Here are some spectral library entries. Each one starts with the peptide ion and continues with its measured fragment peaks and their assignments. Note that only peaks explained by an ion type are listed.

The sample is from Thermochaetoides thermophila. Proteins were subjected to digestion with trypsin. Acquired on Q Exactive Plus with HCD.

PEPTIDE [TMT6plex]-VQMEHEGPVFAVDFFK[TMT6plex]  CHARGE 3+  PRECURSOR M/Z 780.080
- 110.07 339 (immonium H)
- 120.08 101 (immonium F)
- 155.08 85 (GP internal)
- 169.13 194 (PV-CO internal)
- 197.13 92 (PV internal)
- 219.11 43 (FA internal)
- 230.17 360 (tag ion)
- 254.15 55 (GPV internal)
- 329.24 76 (b1)
- 344.20 51 (PVF internal)
- 376.27 434 (y1)
- 427.72 444 (b5^2+)
- 457.30 178 (b2)
- 483.24 44 (b6-H2O^2+)
- 492.24 451 (b6^2+)
- 511.75 96 (b7-H2O^2+)
- 520.75 998 (b7^2+)
- 523.34 515 (y2)
- 560.34 45 (a3)
- 569.28 364 (b8^2+)
- 588.34 185 (b3)
- 609.81 40 (b9-H2O^2+)
- 618.81 721 (b9^2+)
- 670.41 667 (y3)
- 689.38 109 (a4)
- 692.35 401 (b10^2+)
- 717.38 790 (b4)
- 727.87 227 (b11^2+)
- 728.37 269 (b11^2+ iso1)
- 768.42 42 (y4-NH3)
- 785.44 999 (y4)
- 826.44 113 (a5)
- 834.92 108 (b13^2+)
- 835.42 164 (b13^2+ iso1)
- 854.44 418 (b5)
- 884.51 652 (y5)
- 955.55 568 (y6)
- 983.48 307 (b6)
- 1040.50 338 (b7)
- 1102.61 485 (y7)
- 1201.69 62 (y8)
- 1298.74 52 (y9)
- 1355.75 123 (y10)
Reliability: high

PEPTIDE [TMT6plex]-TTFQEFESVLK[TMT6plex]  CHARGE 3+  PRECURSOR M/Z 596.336
- 102.05 52 (immonium E)
- 120.08 518 (immonium F)
- 159.11 61 (SV-CO internal)
- 187.11 27 (SV internal)
- 230.17 77 (tag ion)
- 231.11 31 (TF-H2O internal)
- 245.18 13 (y2^2+)
- 249.12 47 (TF internal)
- 258.11 31 (QE internal)
- 259.11 25 (EF-H2O internal)
- 277.12 81 (EF internal)
- 331.22 25 (b1)
- 346.14 84 (FES-H2O internal)
- 364.15 16 (FES internal)
- 376.27 524 (y1)
- 414.25 15 (b2-H2O)
- 432.26 113 (b2)
- 489.36 999 (y2)
- 551.34 29 (a3)
- 561.32 19 (b3-H2O)
- 579.33 285 (b3)
- 588.43 166 (y3)
- 657.45 19 (y4-H2O)
- 675.46 386 (y4)
- 679.40 41 (a4)
- 707.39 345 (b4)
- 786.49 54 (y5-H2O)
- 804.50 151 (y5)
- 808.44 105 (a5)
- 819.41 52 (b5-NH3)
- 836.43 970 (b5)
- 951.57 41 (y6)
- 955.50 32 (a6)
- 966.48 18 (b6-NH3)
- 983.50 149 (b6)
- 1080.61 13 (y7)
- 1112.54 62 (b7)
- 1181.56 216 (b8-H2O)
- 1199.58 58 (b8)
Reliability: high

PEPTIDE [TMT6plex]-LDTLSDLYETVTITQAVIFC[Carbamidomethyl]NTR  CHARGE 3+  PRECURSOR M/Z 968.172
- 136.08 387 (immonium Y)
- 173.13 58 (LS-CO internal)
- 175.12 67 (y1)
- 187.14 42 (TL-CO internal)
- 201.12 51 (LS internal)
- 215.14 50 (TL internal)
- 230.11 65 (TQ internal)
- 276.17 37 (y2)
- 284.16 126 (TLS-H2O internal)
- 293.11 139 (YE internal)
- 301.15 47 (TQA internal)
- 302.17 40 (TLS internal)
- 316.18 33 (TIT internal)
- 373.18 33 (y3-NH3)
- 390.21 48 (y3)
- 458.28 44 (b2)
- 550.24 182 (y4)
- 559.33 69 (b3)
- 672.41 102 (b4)
- 697.31 403 (y5)
- 759.44 59 (b5)
- 810.39 460 (y6)
- 874.47 776 (b6)
- 909.46 408 (y7)
- 980.50 453 (y8)
- 987.55 999 (b7)
- 1091.53 32 (y9-NH3)
- 1108.55 259 (y9)
- 1150.62 372 (b8)
- 1192.58 40 (y10-NH3)
- 1209.60 623 (y10)
- 1279.66 347 (b9)
- 1322.69 141 (y11)
- 1362.69 131 (b10-H2O)
- 1380.71 119 (b10)
- 1423.73 273 (y12)
- 1461.75 39 (b11-H2O)
- 1479.77 36 (b11)
- 1562.81 69 (b12-H2O)
Reliability: high

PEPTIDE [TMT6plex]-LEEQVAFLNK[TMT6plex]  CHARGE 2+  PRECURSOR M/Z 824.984
- 120.08 119 (immonium F)
- 230.17 999 (tag ion)
- 315.26 160 (a1)
- 343.25 241 (b1)
- 376.27 478 (y1)
- 444.30 86 (a2)
- 472.30 369 (b2)
- 490.32 359 (y2)
- 524.81 51 (y7^2+)
- 573.34 63 (a3)
- 601.34 266 (b3)
- 603.40 307 (y3)
- 701.40 96 (a4)
- 729.40 576 (b4)
- 750.47 376 (y4)
- 800.47 100 (a5)
- 815.98 178 (parent-H2O^2+)
- 816.47 478 (parent-NH3^2+)
- 821.51 473 (y5)
- 828.47 519 (b5)
- 899.50 531 (b6)
- 920.57 259 (y6)
- 1031.60 65 (y7-NH3)
- 1046.57 377 (b7)
- 1048.63 134 (y7)
- 1159.66 226 (b8)
- 1177.67 189 (y8)
- 1273.69 152 (b9)
- 1274.69 164 (b9 iso1)
- 1289.70 64 (y9-NH3)
- 1306.72 270 (y9)
Reliability: high

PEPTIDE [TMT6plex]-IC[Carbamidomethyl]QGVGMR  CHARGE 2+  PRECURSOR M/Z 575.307
- 104.05 109 (immonium M)
- 112.09 72 (immonium R-NH3)
- 158.09 272 (y1-NH3)
- 175.12 697 (y1)
- 230.17 999 (tag ion)
- 289.13 126 (y2-NH3)
- 315.26 305 (a1)
- 343.25 307 (b1)
- 346.15 296 (y3-NH3)
- 363.18 80 (y3)
- 503.28 132 (b2)
- 519.27 109 (y5)
- 566.30 146 (parent-H2O^2+)
- 566.80 217 (parent-NH3^2+)
- 603.35 65 (a3)
- 631.34 150 (b3)
- 647.33 146 (y6)
- 688.36 530 (b4)
- 759.44 264 (a5)
- 787.43 496 (b5)
- 807.36 770 (y7)
- 844.45 676 (b6)
- 975.49 222 (b7)
Reliability: high

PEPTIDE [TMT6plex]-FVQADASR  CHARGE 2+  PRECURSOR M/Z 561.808
- 112.09 49 (immonium R-NH3)
- 158.09 128 (y1-NH3)
- 159.08 25 (AS internal)
- 175.12 358 (y1)
- 187.07 20 (AD internal)
- 230.17 374 (tag ion)
- 245.12 138 (y2-NH3)
- 262.15 43 (y2)
- 315.13 25 (QAD internal)
- 315.18 45 (y3-H2O)
- 316.16 49 (y3-NH3)
- 333.19 978 (y3)
- 349.24 113 (a1)
- 377.24 274 (b1)
- 431.19 36 (y4-NH3)
- 448.21 48 (y4)
- 448.31 49 (a2)
- 476.31 248 (b2)
- 519.25 63 (y5)
- 552.80 179 (parent-H2O^2+)
- 576.37 26 (a3)
- 604.36 254 (b3)
- 629.30 20 (y6-H2O)
- 630.28 29 (y6-NH3)
- 647.31 147 (y6)
- 647.40 24 (a4)
- 675.40 112 (b4)
- 746.38 269 (y7)
- 773.40 25 (b5-NH3)
- 790.43 999 (b5)
- 833.47 22 (a6)
- 861.47 184 (b6)
- 920.51 33 (a7)
- 930.49 21 (b7-H2O)
- 948.50 114 (b7)
Reliability: high